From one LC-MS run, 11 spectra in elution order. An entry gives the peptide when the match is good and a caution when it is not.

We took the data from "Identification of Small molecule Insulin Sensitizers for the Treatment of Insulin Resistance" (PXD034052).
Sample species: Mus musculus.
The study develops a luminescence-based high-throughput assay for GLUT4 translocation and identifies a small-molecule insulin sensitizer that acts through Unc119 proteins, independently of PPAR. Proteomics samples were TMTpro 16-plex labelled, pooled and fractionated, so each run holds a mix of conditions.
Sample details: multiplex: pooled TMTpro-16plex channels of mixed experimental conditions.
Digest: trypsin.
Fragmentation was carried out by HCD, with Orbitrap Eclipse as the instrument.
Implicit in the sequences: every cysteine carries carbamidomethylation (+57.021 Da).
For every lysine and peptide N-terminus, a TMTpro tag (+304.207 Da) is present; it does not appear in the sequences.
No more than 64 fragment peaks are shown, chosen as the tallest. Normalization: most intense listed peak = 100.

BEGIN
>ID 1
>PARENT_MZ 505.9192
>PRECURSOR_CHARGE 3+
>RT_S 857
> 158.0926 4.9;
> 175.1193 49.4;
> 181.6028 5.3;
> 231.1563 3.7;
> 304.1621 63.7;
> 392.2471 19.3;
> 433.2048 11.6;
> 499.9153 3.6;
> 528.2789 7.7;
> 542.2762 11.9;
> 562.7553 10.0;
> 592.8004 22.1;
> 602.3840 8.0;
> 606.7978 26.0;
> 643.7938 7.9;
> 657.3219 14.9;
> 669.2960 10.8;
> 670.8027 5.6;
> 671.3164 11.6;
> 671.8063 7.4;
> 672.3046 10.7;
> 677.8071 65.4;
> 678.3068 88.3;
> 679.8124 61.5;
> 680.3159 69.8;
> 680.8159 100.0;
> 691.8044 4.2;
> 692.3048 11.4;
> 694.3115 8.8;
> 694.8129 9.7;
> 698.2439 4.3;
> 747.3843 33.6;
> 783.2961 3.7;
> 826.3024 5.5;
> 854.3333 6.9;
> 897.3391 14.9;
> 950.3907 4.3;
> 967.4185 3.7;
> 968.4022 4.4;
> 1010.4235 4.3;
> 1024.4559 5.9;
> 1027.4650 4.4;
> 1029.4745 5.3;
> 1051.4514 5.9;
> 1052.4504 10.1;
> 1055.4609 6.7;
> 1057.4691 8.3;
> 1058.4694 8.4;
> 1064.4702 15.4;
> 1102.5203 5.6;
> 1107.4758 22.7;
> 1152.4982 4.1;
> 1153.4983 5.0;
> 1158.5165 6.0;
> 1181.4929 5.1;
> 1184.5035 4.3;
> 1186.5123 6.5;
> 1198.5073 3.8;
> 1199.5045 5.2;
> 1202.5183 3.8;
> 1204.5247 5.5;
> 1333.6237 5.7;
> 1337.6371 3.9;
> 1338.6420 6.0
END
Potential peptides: {"SPLAQMEEER plus a sodium ion in place of a proton (+21.982 Da), site not determined": "90%"}
Protein match: Septin-7 (Septin7, O55131)
Taxon: Mus musculus
Precursor neutral mass: 1514.736 Da
Matched peaks: 158.0926 is y1-NH3; 175.1193 is y1; 304.1621 is y2; 392.2471 is b1; 433.2048 is y3; 499.9153 is precursor-H2O^3; 562.7553 is y9^2; 602.3840 is b3; 692.3048 is internal-PLAQME(na); 698.2439 is y5-NH3; 826.3024 is y6-NH3; 897.3391 is y7-NH3; 1010.4235 is y8-NH3; 1107.4758 is y9-NH3

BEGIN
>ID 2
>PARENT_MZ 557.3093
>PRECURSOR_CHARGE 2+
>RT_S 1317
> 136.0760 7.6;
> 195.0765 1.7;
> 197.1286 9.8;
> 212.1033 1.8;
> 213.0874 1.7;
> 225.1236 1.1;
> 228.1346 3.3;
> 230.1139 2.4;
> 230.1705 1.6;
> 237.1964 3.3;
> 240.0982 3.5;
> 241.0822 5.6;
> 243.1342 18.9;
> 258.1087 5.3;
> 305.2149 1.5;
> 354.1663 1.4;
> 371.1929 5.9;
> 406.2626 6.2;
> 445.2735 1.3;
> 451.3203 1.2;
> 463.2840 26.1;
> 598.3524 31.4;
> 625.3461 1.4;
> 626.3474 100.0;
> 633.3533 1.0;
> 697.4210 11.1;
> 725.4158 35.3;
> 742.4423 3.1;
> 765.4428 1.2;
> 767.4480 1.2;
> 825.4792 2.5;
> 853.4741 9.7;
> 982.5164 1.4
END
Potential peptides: {"TGYVQEL": "99%"}
Monoisotopic mass: 1112.6038 Da
Protein match: Follistatin-related protein 1 (Fstl1, Q62356)
Taxon: Mus musculus
Precursor neutral mass: 1112.604 Da
Order taken from the database: none
Matched peaks: 136.0760 is imm. Y; 228.1346 is internal-VQ; 230.1139 is internal-QE-CO; 240.0982 is internal-QE-H2O; 243.1342 is y2-H2O; 258.1087 is internal-QE; 305.2149 is cleaved tag; 371.1929 is y3-H2O; 406.2626 is b1; 445.2735 is b2-H2O; 463.2840 is b2; 598.3524 is a3; 626.3474 is b3; 697.4210 is a4; 725.4158 is b4; 825.4792 is a5; 853.4741 is b5; 982.5164 is b6

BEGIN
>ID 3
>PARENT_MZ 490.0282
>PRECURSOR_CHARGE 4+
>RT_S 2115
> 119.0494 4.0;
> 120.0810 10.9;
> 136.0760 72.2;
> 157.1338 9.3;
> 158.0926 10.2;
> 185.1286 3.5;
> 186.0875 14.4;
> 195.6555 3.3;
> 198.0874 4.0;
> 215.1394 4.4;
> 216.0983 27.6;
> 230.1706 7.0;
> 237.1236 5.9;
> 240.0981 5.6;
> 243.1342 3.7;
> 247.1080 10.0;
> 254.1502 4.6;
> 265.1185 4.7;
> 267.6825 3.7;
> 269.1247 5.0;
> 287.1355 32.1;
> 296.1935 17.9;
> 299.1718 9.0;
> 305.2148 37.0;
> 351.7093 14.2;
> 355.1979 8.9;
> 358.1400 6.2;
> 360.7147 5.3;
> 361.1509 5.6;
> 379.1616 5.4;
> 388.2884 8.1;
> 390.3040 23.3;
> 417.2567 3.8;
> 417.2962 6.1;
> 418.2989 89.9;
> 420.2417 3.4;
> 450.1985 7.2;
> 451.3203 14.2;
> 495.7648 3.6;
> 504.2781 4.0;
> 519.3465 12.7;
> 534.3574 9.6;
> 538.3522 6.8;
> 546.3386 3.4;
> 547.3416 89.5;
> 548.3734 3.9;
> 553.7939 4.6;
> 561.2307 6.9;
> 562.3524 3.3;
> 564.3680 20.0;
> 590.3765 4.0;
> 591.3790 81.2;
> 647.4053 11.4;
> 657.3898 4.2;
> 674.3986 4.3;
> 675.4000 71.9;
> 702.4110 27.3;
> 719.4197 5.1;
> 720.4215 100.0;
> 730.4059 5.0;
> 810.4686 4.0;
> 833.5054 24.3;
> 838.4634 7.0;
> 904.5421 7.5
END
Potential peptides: {"LEQYTNAIEGT(-h2o)K": "90%"}
Monoisotopic mass: 1956.0813 Da
Protein match: Caldesmon 1 (Cald1, E9QA15)
Taxon: Mus musculus
Precursor neutral mass: 1956.084 Da
Order taken from the database: T5-N6
Matched peaks: 136.0760 is imm. Y; 157.1338 is internal-AI-CO; 158.0926 is internal-NA-CO; 185.1286 is internal-AI; 186.0875 is internal-NA; 198.0874 is internal-TN-H2O; 215.1394 is internal-IE-CO; 216.0983 is internal-TN; 237.1236 is internal-YT-CO; 243.1342 is internal-IE; 247.1080 is internal-YT-H2O; 265.1185 is internal-YT; 267.6825 is y2^2; 269.1247 is internal-TNA-H2O; 287.1355 is internal-TNA; 296.1935 is y3^2; 299.1718 is internal-NAI; 305.2148 is cleaved tag; 351.7093 is y4-H2O^2; 360.7147 is y4^2; 361.1509 is internal-YTN-H2O; 379.1616 is internal-YTN; 390.3040 is a1; 417.2567 is y5^2; 418.2989 is b1; 450.1985 is internal-YTNA; 451.3203 is y1; 519.3465 is a2; 534.3574 is y2; 547.3416 is b2; 591.3790 is y3; 647.4053 is a3; 657.3898 is b3-H2O; 675.4000 is b3; 702.4110 is y4-H2O; 720.4215 is y4; 810.4686 is a4; 833.5054 is y5; 838.4634 is b4; 904.5421 is y6

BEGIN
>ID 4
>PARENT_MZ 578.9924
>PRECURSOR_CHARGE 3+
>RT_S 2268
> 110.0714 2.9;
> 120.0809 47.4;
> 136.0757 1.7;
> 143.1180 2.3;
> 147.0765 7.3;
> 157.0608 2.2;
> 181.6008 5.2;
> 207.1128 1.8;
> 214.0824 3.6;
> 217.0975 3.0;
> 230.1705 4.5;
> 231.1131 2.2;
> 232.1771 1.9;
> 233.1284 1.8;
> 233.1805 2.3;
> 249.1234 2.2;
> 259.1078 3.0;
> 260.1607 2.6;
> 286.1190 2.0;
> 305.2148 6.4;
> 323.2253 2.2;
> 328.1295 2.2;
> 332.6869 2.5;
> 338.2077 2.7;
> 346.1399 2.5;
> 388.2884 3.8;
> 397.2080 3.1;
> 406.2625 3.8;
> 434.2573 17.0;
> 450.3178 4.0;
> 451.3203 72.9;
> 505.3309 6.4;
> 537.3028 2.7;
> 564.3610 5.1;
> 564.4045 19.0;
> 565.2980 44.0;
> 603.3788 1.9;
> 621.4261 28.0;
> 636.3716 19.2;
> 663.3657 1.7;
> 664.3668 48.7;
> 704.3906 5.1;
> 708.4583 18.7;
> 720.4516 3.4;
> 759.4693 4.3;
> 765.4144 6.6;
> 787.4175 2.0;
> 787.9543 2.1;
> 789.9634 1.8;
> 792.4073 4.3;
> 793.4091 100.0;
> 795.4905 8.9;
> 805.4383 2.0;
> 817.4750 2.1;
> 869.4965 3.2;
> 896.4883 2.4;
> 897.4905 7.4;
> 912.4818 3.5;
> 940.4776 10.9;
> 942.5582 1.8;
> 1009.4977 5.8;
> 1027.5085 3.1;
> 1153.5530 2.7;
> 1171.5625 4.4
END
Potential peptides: {"EMVEFSSGLK": "99%"}
Monoisotopic mass: 1733.9519 Da
Protein match: ATP synthase F(1) complex subunit alpha, mitochondrial (Atp5f1a, Q03265)
Taxon: Mus musculus
Precursor neutral mass: 1733.955 Da
Order taken from the database: none
Matched peaks: 120.0809 is imm. F; 305.2148 is cleaved tag; 406.2625 is a1; 434.2573 is b1; 451.3203 is y1; 537.3028 is a2; 564.4045 is y2; 565.2980 is b2; 621.4261 is y3; 636.3716 is a3; 664.3668 is b3; 708.4583 is y4; 765.4144 is a4; 793.4091 is b4; 795.4905 is y5; 912.4818 is a5; 940.4776 is b5; 942.5582 is y6; 1009.4977 is b6-H2O; 1027.5085 is b6; 1153.5530 is b8-H2O; 1171.5625 is b8

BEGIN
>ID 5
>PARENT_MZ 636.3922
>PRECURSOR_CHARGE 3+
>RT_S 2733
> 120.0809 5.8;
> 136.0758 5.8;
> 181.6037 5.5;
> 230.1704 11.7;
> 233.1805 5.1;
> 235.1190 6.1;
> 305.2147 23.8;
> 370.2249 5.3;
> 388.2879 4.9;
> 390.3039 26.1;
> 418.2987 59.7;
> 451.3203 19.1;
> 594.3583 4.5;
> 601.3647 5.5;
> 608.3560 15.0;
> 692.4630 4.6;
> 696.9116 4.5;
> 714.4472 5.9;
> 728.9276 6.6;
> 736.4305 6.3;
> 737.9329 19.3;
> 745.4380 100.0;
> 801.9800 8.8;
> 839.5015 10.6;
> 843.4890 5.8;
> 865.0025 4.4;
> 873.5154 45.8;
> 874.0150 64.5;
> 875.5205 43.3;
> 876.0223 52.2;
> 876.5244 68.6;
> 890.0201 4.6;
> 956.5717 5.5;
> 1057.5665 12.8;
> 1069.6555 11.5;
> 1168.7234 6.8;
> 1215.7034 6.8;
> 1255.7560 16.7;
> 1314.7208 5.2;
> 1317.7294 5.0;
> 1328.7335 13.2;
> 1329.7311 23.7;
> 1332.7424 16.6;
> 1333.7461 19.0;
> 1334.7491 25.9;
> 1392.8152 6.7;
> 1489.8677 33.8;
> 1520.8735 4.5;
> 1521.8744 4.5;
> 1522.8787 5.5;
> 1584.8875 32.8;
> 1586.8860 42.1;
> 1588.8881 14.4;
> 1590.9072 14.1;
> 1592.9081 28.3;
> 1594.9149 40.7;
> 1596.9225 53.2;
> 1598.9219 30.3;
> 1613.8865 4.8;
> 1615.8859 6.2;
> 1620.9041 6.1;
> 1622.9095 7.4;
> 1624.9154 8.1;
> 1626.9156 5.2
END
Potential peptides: {"LPHSVLLEIQK with a sodium ion in place of a proton (+21.982 Da) (unlocalised)": "90%"}
Protein match: Phosphoserine aminotransferase (Psat1, Q99K85)
Taxon: Mus musculus
Precursor neutral mass: 1906.155 Da
Matched peaks: 305.2147 is cleaved tag; 370.2249 is b4^2; 390.3039 is a1; 418.2987 is b1; 451.3203 is y1; 608.3560 is b8^2; 692.4630 is y3; 696.9116 is y9^2; 728.9276 is b10^2; 736.4305 is y10-H2O^2; 745.4380 is y10^2; 843.4890 is y4; 956.5717 is y5; 1069.6555 is y6; 1168.7234 is y7; 1215.7034 is b8; 1255.7560 is y8; 1392.8152 is y9; 1489.8677 is y10

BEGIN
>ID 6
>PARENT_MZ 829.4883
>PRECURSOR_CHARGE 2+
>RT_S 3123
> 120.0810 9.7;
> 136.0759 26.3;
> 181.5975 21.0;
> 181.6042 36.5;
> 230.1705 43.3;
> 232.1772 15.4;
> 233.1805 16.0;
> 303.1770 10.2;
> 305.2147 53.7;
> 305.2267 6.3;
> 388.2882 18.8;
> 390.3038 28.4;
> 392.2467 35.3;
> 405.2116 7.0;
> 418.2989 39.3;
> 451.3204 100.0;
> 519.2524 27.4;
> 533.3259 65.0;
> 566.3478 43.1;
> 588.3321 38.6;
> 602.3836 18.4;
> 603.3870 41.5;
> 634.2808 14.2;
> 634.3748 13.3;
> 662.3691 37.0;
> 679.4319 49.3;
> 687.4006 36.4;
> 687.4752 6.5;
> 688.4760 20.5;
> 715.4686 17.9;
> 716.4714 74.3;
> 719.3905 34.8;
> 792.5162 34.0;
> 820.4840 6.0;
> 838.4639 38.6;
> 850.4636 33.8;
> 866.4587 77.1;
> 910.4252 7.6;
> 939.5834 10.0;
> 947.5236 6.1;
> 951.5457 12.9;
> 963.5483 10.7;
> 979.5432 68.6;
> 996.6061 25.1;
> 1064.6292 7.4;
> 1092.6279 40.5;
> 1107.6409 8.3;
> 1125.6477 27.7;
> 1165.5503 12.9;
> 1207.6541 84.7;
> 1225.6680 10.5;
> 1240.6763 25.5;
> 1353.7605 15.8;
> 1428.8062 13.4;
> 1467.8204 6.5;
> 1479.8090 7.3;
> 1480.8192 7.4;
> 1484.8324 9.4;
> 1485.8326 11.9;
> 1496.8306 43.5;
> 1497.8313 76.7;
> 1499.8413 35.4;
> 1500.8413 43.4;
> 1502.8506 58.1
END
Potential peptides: {"LDEGFLLDK": "99%"}
Monoisotopic mass: 1656.9584 Da
Protein match: T-complex protein 1 subunit beta (Cct2, P80314)
Taxon: Mus musculus
Precursor neutral mass: 1656.962 Da
Order taken from the database: none
Matched peaks: 120.0810 is imm. F; 305.2147 is cleaved tag; 390.3038 is a1; 418.2989 is b1; 451.3204 is y1; 533.3259 is b2; 566.3478 is y2; 634.3748 is a3; 662.3691 is b3; 679.4319 is y3; 719.3905 is b4; 792.5162 is y4; 820.4840 is precursor-H2O^2; 838.4639 is a5; 866.4587 is b5; 939.5834 is y5; 951.5457 is a6; 979.5432 is b6; 996.6061 is y6; 1064.6292 is a7; 1092.6279 is b7; 1107.6409 is y7-H2O; 1125.6477 is y7; 1207.6541 is b8; 1240.6763 is y8

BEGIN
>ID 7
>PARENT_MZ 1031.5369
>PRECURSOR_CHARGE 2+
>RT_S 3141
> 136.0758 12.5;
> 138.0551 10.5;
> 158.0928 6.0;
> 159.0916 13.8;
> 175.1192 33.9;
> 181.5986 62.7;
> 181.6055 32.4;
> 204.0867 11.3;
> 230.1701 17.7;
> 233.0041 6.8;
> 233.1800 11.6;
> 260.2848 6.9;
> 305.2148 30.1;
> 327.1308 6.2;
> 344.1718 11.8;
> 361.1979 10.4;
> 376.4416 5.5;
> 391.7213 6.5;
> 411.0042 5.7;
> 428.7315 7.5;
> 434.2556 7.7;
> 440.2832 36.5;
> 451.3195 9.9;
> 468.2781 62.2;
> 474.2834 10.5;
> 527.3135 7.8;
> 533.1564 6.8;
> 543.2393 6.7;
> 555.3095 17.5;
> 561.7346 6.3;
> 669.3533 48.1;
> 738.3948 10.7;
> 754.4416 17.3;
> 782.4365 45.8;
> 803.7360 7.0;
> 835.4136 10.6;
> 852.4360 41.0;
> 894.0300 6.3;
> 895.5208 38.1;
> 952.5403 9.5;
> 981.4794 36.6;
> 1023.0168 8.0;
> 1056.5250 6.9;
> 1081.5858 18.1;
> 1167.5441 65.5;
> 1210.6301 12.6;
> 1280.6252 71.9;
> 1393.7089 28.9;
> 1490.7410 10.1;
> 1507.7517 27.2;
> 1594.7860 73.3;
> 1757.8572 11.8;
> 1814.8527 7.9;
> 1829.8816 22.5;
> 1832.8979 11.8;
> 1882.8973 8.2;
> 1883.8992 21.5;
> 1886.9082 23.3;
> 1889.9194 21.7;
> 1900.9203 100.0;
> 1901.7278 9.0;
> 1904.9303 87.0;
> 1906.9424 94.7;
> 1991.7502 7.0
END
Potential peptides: {"YSNILGEENTYLWR": "99%"}
Monoisotopic mass: 2061.0492 Da
Protein match: Solute carrier family 25 member 3 (Slc25a3, Q8VEM8)
Taxon: Mus musculus
Precursor neutral mass: 2061.059 Da
Order taken from the database: T10-Y11
Matched peaks: 136.0758 is imm. Y; 158.0928 is y1-NH3; 159.0916 is imm. W; 175.1192 is y1; 305.2148 is cleaved tag; 344.1718 is y2-NH3; 361.1979 is y2; 440.2832 is a1; 468.2781 is b1; 474.2834 is y3; 527.3135 is a2; 555.3095 is b2; 669.3533 is b3; 738.3948 is y5; 754.4416 is a4; 782.4365 is b4; 835.4136 is y6-NH3; 852.4360 is y6; 895.5208 is b5; 952.5403 is b6; 981.4794 is y7; 1023.0168 is precursor-NH3^2; 1081.5858 is b7; 1167.5441 is y9; 1210.6301 is b8; 1280.6252 is y10; 1393.7089 is y11; 1507.7517 is y12; 1594.7860 is y13

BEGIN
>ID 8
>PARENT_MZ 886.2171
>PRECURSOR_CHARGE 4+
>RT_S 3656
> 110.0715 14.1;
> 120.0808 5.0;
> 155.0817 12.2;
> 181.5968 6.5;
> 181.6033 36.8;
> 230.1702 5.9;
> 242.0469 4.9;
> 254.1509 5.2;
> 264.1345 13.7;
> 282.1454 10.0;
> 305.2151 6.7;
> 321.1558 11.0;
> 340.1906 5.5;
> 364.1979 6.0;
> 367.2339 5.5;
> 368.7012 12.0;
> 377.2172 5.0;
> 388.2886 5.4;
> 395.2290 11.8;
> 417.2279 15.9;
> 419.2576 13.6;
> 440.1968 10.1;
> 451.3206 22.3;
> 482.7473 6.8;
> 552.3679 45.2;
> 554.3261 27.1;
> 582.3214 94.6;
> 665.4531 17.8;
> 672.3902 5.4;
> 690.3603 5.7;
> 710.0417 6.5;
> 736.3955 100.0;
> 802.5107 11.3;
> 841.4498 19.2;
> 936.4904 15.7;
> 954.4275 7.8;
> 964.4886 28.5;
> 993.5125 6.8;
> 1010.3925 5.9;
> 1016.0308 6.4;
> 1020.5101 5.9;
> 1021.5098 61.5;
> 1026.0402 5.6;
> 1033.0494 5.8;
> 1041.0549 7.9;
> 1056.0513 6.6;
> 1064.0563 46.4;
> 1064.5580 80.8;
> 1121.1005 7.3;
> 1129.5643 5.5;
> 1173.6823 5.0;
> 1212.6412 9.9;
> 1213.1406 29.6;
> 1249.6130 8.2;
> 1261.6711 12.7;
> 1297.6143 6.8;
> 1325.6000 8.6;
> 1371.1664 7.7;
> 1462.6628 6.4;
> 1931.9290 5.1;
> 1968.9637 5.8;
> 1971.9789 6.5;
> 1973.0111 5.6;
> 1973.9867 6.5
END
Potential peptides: {"GGYPGPMGPPSIPPS(fo)FRPEDELEHLTK": "75%", "something else": "25%"}
Precursor neutral mass: 3540.839 Da
Matched peaks: 110.0715 is imm. H; 120.0808 is imm. F; 155.0817 is internal-PG; 264.1345 is internal-PPS-H2O; 282.1454 is internal-PPS; 305.2151 is cleaved tag; 395.2290 is internal-PPSI; 419.2576 is b2; 440.1968 is internal-PGPMG; 451.3206 is y1; 552.3679 is y2; 554.3261 is a3; 582.3214 is b3; 665.4531 is y3; 736.3955 is b5; 802.5107 is y4; 936.4904 is a7; 964.4886 is b7; 993.5125 is a8; 1021.5098 is b8; 1064.0563 is y15^2; 1064.5580 is y15^2+i; 1173.6823 is y7; 1212.6412 is y18^2; 1249.6130 is b21^2

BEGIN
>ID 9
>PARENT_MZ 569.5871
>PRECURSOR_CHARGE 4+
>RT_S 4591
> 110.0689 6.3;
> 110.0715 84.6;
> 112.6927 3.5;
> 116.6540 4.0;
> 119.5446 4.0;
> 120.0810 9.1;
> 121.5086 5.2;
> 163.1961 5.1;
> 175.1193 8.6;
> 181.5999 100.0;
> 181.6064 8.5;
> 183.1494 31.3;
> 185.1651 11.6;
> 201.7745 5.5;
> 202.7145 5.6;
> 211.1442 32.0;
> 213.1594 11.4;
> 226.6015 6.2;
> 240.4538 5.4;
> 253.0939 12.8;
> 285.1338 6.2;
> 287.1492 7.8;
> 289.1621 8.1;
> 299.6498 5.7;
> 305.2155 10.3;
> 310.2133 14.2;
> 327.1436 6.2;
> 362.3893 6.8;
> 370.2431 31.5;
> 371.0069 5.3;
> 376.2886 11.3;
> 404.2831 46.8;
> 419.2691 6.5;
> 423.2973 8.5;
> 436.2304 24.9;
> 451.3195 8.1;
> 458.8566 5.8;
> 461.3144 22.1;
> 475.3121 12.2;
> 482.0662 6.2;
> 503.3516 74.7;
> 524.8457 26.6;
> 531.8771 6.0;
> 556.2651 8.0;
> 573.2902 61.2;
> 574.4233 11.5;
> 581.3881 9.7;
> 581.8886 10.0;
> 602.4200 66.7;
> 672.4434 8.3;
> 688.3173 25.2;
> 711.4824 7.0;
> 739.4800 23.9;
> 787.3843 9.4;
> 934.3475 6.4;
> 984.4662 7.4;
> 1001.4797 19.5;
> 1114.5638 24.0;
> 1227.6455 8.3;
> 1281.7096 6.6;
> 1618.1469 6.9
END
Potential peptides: {"VVVHPLVLLS(fo)VVDHFNR": "90%"}
Monoisotopic mass: 2274.3173 Da
Protein match: 26S proteasome non-ATPase regulatory subunit 7 (Psmd7, P26516)
Taxon: Mus musculus
Precursor neutral mass: 2274.319 Da
Order taken from the database: P5-L6, S10-V11
Matched peaks: 110.0715 is imm. H; 120.0810 is imm. F; 175.1193 is y1; 183.1494 is internal-PL-CO; 185.1651 is internal-LV-CO; 211.1442 is internal-PL; 213.1594 is internal-LV; 253.0939 is internal-DH; 285.1338 is internal-HF; 287.1492 is y4^2; 289.1621 is y2; 305.2155 is cleaved tag; 310.2133 is internal-PLV; 370.2431 is b4^2; 376.2886 is a1; 404.2831 is b1; 423.2973 is internal-PLVL; 436.2304 is y3; 475.3121 is b6^2; 503.3516 is b2; 524.8457 is b7^2; 556.2651 is y4-NH3; 573.2902 is y4; 574.4233 is a3; 581.3881 is b8^2; 581.8886 is b8^2+i; 602.4200 is b3; 688.3173 is y5; 711.4824 is a4; 739.4800 is b4; 787.3843 is y6; 1001.4797 is y8; 1114.5638 is y9; 1227.6455 is y10

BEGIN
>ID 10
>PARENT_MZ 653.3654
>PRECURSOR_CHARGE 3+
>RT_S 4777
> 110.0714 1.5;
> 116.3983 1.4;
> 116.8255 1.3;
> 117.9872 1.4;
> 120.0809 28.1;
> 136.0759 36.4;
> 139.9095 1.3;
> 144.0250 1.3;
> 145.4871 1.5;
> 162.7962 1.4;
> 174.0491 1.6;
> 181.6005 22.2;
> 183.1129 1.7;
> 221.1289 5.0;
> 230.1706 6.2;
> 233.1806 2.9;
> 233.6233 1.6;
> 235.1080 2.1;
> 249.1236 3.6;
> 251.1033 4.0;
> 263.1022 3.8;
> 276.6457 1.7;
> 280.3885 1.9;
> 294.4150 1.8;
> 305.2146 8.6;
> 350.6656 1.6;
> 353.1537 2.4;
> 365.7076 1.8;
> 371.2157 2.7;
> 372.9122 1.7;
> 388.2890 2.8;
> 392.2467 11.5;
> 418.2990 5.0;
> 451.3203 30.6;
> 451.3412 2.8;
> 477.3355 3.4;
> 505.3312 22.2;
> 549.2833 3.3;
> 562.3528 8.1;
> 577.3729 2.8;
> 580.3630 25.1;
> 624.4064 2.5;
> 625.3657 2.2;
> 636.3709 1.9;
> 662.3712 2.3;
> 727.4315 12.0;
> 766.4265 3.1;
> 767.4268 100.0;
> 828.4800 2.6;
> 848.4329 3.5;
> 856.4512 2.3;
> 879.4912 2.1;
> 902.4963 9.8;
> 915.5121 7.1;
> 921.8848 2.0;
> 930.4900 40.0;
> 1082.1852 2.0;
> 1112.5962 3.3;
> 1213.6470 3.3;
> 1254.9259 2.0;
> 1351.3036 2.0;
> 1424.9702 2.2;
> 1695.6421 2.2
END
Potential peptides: {"SLFDYISTFEK": "99%"}
Monoisotopic mass: 1957.0694 Da
Protein match: SEC23-interacting protein (Sec23ip, Q6NZC7)
Taxon: Mus musculus
Precursor neutral mass: 1957.074 Da
Order taken from the database: F3-D4
Matched peaks: 120.0809 is imm. F; 136.0759 is imm. Y; 221.1289 is internal-TF-CO; 235.1080 is internal-FD-CO; 249.1236 is internal-TF; 263.1022 is internal-FD; 305.2146 is cleaved tag; 392.2467 is b1; 451.3203 is y1; 477.3355 is a2; 505.3312 is b2; 562.3528 is y2-H2O; 580.3630 is y2; 624.4064 is a3; 727.4315 is y3; 767.4268 is b4; 828.4800 is y4; 902.4963 is a5; 915.5121 is y5; 930.4900 is b5; 1112.5962 is b7-H2O; 1213.6470 is b8-H2O

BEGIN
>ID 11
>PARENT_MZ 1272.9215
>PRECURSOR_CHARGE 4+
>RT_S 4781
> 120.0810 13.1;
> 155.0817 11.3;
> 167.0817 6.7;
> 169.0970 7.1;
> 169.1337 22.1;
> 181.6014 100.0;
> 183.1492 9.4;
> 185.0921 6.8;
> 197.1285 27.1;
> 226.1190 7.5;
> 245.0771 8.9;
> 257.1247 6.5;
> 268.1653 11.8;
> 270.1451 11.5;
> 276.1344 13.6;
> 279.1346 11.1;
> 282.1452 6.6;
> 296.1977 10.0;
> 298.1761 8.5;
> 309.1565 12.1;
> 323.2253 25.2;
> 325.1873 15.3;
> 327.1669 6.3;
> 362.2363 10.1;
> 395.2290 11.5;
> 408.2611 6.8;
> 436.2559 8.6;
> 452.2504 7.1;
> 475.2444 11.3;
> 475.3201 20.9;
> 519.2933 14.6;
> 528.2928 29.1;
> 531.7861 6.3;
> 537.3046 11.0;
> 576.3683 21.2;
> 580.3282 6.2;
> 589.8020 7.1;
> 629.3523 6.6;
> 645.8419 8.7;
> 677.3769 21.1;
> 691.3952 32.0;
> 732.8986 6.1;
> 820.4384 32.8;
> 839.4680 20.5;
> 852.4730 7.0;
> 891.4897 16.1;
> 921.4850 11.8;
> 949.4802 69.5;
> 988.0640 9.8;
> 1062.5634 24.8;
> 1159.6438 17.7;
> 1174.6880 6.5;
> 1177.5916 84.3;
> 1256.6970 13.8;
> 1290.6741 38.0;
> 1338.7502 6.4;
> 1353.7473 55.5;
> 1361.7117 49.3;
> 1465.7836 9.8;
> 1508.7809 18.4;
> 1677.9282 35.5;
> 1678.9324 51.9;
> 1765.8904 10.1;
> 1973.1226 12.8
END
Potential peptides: {"M(ox)AVSFRGLSLSAHSEGLSEVDKNSGEPENTYILRPIFQQR as its M+1 isotope": "55%", "something else": "45%"}
Precursor neutral mass: 5087.657 Da (M+1 peak)
Matched peaks: 120.0810 is imm. F; 452.2504 is b1; 691.3952 is y5; 839.4680 is b13^2; 1677.9282 is b13; 1678.9324 is b13+i; 1765.8904 is y28-NH3^2